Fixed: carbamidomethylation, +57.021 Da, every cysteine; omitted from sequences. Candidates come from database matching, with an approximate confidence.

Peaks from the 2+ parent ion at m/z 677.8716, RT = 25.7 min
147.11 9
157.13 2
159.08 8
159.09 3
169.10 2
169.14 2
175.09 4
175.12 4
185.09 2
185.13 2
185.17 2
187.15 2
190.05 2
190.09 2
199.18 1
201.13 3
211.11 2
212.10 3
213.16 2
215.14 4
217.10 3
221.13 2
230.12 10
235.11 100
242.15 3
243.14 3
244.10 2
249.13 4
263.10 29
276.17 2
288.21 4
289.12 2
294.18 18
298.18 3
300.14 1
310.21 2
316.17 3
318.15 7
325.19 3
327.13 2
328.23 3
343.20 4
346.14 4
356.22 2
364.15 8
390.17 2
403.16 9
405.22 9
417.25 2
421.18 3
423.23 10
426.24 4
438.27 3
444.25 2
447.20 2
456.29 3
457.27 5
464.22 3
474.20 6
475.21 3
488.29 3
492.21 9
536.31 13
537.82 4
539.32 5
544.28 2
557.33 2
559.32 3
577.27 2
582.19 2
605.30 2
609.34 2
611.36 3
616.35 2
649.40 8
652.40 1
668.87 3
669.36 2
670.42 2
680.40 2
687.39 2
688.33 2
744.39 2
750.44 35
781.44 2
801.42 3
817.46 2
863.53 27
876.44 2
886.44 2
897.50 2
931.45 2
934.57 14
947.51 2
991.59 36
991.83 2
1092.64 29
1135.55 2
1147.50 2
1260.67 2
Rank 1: DFTGAITLLEFK
How sure: 99%
Modifications: none
Chemical formula: C64H99N13O19
Precursor error: +7.8 ppm
Protein match: Intraflagellar transport protein 56 (IFT56, A0AVF1)
Protein's organism: Homo sapiens
Neutral mass: 1353.729 Da
Order taken from the database: D1-F2
Peak annotations:
ion	m/z
y1	147.11
y2	294.18
y3	423.23
y4	536.31
y5	649.40
y6	750.44
y7	863.53
y8	934.57
y9	991.59
y10	1092.64
b2	263.10
b3	364.15
b4	421.18
b5	492.21
b6	605.30
y2-H2O	276.17
y3-H2O	405.22
y10-H2O 2+	537.82
y11-H2O 2+	611.36
b3-H2O	346.14
b4-H2O	403.16
b5-H2O	474.20
b7-H2O	688.33
b8-H2O	801.42
a2	235.11
a5	464.22
precursor-H2O 2+	668.87
precursor-NH3 2+	669.36
internal AI-CO	157.13
internal TG	159.08
internal AI	185.13
internal IT-CO	187.15
internal TGA-H2O	212.10
internal IT	215.14
internal FT-CO	221.13
internal TGA	230.12
internal GAI	242.15
internal LE	243.14
internal FT	249.13
internal ITL-H2O	310.21
internal ITL	328.23
internal TGAI	343.20
internal LLE	356.22

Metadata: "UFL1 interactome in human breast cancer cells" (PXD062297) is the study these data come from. The origin of the sample is Homo sapiens. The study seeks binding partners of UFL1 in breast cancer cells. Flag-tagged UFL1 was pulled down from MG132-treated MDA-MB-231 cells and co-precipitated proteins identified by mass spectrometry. Sample conditions: strain: MDA-MB-231; material: cells; genotype: stable expression of Flag-UFL1; treatment: MG132; anti-Flag pull-down of Flag-UFL1; time: 6 h MG132; extract: anti-Flag immunoprecipitate, in-gel tryptic digest. Proteins were subjected to digestion with trypsin. The instrument was Q Exactive, and the fragmentation method was HCD.